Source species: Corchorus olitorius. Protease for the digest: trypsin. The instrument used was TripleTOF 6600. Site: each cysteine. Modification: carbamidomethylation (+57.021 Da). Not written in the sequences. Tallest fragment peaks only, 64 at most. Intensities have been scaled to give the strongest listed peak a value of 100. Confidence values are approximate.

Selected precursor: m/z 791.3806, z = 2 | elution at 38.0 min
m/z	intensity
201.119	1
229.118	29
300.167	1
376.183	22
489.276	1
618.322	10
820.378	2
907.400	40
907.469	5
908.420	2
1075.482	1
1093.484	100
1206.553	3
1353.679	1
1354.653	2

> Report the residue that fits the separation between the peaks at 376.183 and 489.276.
Spacing 113.093 -> leucine or isoleucine (L/I), residue mass 113.084.

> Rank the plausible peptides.
1. VEFLWSSDEINSR, firm, 99%

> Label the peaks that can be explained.
618.322 [y5]; 820.378 [y7]; 907.400 [y8]; 1353.679 [y11]; 229.118 [b2]; 376.183 [b3]; 489.276 [b4]; 1093.484 [b9]; 1206.553 [b10]; 1075.482 [b9-H2O]; 201.119 [a2]; 300.167 [int(LW)]